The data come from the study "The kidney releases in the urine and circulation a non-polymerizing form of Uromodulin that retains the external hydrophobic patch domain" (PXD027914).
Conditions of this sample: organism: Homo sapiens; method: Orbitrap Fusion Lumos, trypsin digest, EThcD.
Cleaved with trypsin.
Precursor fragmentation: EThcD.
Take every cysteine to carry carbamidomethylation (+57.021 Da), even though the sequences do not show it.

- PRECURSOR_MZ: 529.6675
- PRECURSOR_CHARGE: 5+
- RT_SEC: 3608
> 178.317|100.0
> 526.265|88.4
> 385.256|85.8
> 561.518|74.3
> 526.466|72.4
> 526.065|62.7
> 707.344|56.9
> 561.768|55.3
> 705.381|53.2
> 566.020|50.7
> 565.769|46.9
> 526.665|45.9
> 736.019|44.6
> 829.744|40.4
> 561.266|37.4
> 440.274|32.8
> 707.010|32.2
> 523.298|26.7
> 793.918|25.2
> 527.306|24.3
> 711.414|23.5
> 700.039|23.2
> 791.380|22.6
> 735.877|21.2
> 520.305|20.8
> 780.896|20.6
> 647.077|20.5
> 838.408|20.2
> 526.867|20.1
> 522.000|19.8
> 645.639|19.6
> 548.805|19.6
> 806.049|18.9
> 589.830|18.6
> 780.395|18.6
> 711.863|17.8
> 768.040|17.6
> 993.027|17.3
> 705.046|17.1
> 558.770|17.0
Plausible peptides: {"VLDTHKEPQLDEHDLPSM(ox)SAPLR": "90%"}
Mods: oxidation on M18
Elemental formula: C113H182N32O39S
Precursor mass error: +1.8 ppm
Bond coverage: 9 of 22
Stretches of unproven order: V1-L2, D3-K6, E7-L10, D11-E12, D14-M18, P21-L22
Fragment ions: 385.256: y3 | 440.274: z4 | 526.065: precursor-H2O^5 | 526.265: precursor-NH3^5 | 526.466: precursor-NH3^5 isotope | 526.665: precursor-NH3^5 2nd isotope | 526.867: precursor-NH3^5 3rd isotope | 527.306: z5 | 589.830: c10++ | 645.639: z17+++ | 707.010: c18+++ | 707.344: c18+++ isotope | 711.414: c6 | 711.863: c12++ | 736.019: c19+++ | 780.395: c13++ | 780.896: c13++ isotope | 806.049: z21+++ | 829.744: c22+++